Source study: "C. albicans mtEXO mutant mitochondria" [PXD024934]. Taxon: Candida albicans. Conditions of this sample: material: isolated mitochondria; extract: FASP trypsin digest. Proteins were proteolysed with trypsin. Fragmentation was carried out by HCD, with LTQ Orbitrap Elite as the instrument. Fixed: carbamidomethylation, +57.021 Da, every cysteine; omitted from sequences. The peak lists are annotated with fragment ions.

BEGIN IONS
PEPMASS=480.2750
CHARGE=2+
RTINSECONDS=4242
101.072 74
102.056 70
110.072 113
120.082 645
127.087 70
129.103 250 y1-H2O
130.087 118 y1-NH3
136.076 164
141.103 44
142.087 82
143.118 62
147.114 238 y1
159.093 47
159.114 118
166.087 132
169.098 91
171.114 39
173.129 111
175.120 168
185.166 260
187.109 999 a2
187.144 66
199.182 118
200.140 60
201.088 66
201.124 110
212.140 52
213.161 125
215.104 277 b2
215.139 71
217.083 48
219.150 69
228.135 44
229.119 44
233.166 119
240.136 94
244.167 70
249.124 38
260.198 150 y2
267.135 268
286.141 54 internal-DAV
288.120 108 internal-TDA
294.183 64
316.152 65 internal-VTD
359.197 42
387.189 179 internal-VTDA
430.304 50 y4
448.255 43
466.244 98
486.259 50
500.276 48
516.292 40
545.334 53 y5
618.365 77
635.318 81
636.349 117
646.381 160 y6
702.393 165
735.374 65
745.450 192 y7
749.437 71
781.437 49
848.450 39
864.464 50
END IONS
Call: DVVTDAVLK (confident, 99%)
Molecular formula: C42H74N10O15
Calculated mass: 958.5335 Da
Mass error: +2.0 ppm
Share of listed intensity explained: 37%
Source protein: Fumarate reductase (OSM1, Q59T35)
Position in protein: 312-320
Neutral mass: 958.535 Da
Order not fixed by the main ion series: D1-V2, A6-V7